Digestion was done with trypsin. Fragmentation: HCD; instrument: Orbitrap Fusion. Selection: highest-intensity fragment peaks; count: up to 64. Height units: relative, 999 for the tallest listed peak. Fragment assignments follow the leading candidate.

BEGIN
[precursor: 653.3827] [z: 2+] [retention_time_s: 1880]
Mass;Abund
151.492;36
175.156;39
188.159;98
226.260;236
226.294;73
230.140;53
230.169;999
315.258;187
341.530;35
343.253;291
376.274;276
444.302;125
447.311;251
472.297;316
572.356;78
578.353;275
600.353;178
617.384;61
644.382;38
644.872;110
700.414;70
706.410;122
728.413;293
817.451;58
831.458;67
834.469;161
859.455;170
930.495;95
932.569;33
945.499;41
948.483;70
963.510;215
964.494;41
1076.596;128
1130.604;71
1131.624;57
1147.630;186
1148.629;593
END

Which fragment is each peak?
230.169 = whole tag; 472.297 = b2; 728.413 = b4; 343.253 = b1; 376.274 = y1; 578.353 = y3; 447.311 = y2; 963.510 = y6; 315.258 = a1; 600.353 = b3; 859.455 = b5; 834.469 = y5; 444.302 = a2; 706.410 = y4; 644.872 = prec-NH3²⁺; 930.495 = b6; 572.356 = a3; 700.414 = a4; 831.458 = a5; 945.499 = y6-H2O; 644.382 = prec-H2O²⁺

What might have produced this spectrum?
[+229.1629]-LEQQMAK[+229.1629], probability 0.99

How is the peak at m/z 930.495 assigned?
The signal at m/z 930.495 corresponds to b6, namely the first 6 residues (LEQQMA), charge 1+.

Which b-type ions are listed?
b1, b2, b3, b4, b5 and b6.

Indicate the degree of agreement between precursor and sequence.
Calculated m/z: 653.3837; error: -1.5 ppm.

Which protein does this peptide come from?
Coronin-1C (CORO1C, Q9ULV4), residues 465 to 471.